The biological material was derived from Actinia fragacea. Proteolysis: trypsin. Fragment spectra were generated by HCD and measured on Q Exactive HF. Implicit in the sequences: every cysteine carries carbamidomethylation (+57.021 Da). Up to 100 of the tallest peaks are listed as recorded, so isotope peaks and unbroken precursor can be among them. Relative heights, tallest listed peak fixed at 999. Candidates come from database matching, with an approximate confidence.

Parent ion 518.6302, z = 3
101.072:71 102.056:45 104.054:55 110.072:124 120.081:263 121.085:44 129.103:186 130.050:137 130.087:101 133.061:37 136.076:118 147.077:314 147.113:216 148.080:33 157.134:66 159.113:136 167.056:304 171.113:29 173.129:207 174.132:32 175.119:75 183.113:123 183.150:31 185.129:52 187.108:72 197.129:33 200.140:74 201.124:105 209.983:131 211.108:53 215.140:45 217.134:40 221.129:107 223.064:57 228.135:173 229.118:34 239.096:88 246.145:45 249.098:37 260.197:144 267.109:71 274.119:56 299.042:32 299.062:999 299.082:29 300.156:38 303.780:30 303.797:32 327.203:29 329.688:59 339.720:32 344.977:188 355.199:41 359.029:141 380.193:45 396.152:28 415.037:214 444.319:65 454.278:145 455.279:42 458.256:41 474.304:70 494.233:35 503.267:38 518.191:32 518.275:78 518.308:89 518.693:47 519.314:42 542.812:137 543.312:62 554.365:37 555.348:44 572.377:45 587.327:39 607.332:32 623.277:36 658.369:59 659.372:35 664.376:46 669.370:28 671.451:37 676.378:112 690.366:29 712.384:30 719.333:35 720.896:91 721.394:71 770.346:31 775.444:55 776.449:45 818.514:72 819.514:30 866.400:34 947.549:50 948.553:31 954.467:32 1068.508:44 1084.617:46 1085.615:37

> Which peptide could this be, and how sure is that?
LNLEHEFVQAILK
Reliability: secure, 99%

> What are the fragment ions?
y1 at 147.113, y2 at 260.197, y4 at 444.319, y5 at 572.377, y6 at 671.451, y7 at 818.514, y8 at 947.549, y9 at 1084.617, y9²⁺ at 542.812, y12²⁺ at 720.896, b2 at 228.135, y1-H2O at 129.103, y1-NH3 at 130.087, y5-NH3 at 555.348, y12-NH3²⁺ at 712.384, b2-NH3 at 211.108, b6-NH3 at 719.333, b7-NH3 at 866.400, a2 at 200.140, internal-LEH at 380.193, internal-EHE at 396.152, internal-NLEH at 494.233, imm(Q) at 101.072, imm(E) at 102.056, imm(H) at 110.072, imm(F) at 120.081, imm(F) isotope at 121.085, y9²⁺ isotope at 543.312, y12²⁺ isotope at 721.394, y7 isotope at 819.514, y8 isotope at 948.553, y9 isotope at 1085.615

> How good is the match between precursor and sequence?
Computed m/z 518.6277, giving +4.8 ppm error.

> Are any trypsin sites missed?
Count: 0.